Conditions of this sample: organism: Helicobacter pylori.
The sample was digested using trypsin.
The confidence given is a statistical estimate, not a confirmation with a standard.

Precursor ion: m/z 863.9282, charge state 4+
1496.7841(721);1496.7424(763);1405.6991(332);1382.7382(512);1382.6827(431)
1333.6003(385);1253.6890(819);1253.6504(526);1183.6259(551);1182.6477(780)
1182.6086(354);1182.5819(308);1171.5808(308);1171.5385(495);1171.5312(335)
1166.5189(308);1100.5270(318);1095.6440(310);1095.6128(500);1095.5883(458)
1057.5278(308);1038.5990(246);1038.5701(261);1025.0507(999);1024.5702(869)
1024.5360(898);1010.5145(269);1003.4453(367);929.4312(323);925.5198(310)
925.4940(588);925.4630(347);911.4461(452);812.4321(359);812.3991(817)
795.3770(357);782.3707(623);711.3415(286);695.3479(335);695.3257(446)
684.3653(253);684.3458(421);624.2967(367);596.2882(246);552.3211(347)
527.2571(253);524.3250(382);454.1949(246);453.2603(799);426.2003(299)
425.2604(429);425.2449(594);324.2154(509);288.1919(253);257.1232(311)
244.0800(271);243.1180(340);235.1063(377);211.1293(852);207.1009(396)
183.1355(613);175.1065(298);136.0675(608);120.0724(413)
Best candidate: APHFLESFQNYAPLLEVNEASGLLQC(+57.02)VHLR
Conf.: 0.99
Alternative assignments: none in contention
Mods: carbamidomethylation on C26
Chemical formula: C156H238N42O45S
Precursor error: -14.8 ppm
Share of listed intensity explained: 33%
Bonds covered: 16 of 29
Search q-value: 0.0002
Residues the ladder does not order: A1-E6, F8-Q9, Y11-A12, P13-V17, H28-R30
Ions assigned:
| m/z | ion |
|---|---|
| 425.2604 | y3 |
| 524.3250 | y4 |
| 684.3653 | y5 |
| 695.3479 | b6 |
| 782.3707 | b7 |
| 812.4321 | y6 |
| 911.4461 | b8-H2O |
| 925.4940 | y7 |
| 1024.5360 | y18²⁺ |
| 1038.5990 | y8 |
| 1057.5278 | b9 |
| 1095.6128 | y9 |
| 1100.5270 | b19²⁺ |
| 1171.5385 | b10 |
| 1182.6477 | y10 |
| 1253.6504 | y22-H2O²⁺ |
| 1253.6890 | y11 |
| 1382.7382 | y12 |
| 1496.7841 | y13 |